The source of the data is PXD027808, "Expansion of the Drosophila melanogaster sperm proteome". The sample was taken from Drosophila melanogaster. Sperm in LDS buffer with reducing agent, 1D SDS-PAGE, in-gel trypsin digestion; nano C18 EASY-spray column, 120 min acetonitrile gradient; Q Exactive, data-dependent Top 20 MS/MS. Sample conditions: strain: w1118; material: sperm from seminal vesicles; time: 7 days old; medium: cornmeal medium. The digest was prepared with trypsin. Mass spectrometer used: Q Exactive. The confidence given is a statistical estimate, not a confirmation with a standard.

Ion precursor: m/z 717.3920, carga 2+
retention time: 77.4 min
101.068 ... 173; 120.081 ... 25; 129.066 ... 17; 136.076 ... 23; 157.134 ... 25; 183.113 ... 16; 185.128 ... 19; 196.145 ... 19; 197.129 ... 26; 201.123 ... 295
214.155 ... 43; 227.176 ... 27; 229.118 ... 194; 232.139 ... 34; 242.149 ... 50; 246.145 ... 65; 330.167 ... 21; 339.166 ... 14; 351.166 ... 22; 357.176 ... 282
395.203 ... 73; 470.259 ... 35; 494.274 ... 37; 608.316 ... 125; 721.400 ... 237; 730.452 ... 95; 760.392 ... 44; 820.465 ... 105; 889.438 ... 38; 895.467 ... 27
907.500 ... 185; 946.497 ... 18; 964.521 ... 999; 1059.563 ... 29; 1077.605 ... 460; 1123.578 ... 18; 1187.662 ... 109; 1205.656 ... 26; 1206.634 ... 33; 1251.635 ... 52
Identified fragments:
y2: 232.14
y3: 395.20
y4: 494.27
y5: 608.32
y6: 721.40
y7: 820.47
y8: 907.50
y9: 964.52
y10: 1077.61
y11: 1205.66
b2: 229.12
b3: 357.18
b4: 470.26
y11-H2O: 1187.66
b3-H2O: 339.17
a2: 201.12
int. LQ-CO: 214.16
int. LQ: 242.15
imm. Y: 136.08
Putative IDs:
1) DLQIGSVINVYGR	99%
Elemental formula: C63H104N18O20
Error: +1.4 ppm
Intensity explained: 80%
Cleavages seen: 10 of 12
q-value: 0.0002